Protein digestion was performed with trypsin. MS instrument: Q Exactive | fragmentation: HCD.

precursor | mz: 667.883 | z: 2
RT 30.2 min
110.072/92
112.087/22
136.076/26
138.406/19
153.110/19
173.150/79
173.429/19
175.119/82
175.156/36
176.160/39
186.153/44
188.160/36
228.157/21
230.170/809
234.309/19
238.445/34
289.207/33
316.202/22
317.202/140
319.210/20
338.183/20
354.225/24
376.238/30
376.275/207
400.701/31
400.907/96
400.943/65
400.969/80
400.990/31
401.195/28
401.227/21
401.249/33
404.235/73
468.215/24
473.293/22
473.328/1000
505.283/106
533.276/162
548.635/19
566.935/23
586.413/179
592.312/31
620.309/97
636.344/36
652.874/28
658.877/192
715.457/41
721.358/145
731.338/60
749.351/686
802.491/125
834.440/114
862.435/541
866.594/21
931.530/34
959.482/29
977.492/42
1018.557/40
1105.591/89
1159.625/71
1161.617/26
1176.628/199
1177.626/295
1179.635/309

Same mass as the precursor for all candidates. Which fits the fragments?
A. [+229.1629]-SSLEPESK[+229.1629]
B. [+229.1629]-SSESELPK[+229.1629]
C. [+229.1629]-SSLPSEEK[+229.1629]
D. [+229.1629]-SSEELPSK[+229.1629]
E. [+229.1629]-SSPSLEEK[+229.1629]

Answer: B

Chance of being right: 0.99
Ion assignments: 230.170: cleaved tag | 289.207: a1 | 317.202: b1 | 376.238: a2 | 376.275: y1 | 404.235: b2 | 473.328: y2 | 505.283: a3 | 533.276: b3 | 586.413: y3 | 592.312: a4 | 620.309: b4 | 658.877: p-H2O(2+) | 715.457: y4 | 721.358: a5 | 731.338: b5-H2O | 749.351: b5 | 802.491: y5 | 834.440: a6 | 862.435: b6 | 931.530: y6 | 959.482: b7 | 1018.557: y7